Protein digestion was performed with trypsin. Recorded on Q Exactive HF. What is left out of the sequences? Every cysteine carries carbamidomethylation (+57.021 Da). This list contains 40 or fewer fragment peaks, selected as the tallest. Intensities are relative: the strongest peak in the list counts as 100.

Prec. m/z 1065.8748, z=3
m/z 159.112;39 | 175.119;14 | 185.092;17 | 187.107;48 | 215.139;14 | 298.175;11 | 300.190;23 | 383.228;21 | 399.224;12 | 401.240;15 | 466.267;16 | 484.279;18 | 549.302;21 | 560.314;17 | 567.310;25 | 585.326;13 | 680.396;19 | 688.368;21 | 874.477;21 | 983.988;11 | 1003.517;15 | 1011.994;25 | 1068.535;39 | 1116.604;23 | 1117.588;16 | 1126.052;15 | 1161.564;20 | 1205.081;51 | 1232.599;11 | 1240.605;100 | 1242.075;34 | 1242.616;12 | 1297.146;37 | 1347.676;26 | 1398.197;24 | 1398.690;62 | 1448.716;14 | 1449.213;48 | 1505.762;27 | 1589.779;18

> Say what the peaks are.
  175.12 y1 +R
  560.31 y5
  688.37 y6 +Q
  1003.52 y9 +ESV
  1116.60 y10 +L
  1589.78 y15
  1011.99 y19++
  1068.54 y20++ +L
  1126.05 y21++ +D
  1240.61 y24++ +ASA
  1297.15 y25++ +I
  1347.68 y26++ +T
  1398.20 y27++ +T
  1448.72 y28++ +T
  187.11 b2 +SV
  300.19 b3 +L
  401.24 b4 +T
  874.48 b9
  1161.56 b23++
  1205.08 b24++ +S
  383.23 b4-H2O
  484.28 b5-H2O
  585.33 b6-H2O
  159.11 a2
  185.09 internal PS
  215.14 internal LT
  1398.69 y27++ iso1

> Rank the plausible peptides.
1. SVLTTTIASADLGGRYPSSSDLESVQGSLQR, probability 99%

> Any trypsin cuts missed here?
Yes: after R15 (1 in all).

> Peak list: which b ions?
b2, b3, b4, b9, b23 and b24.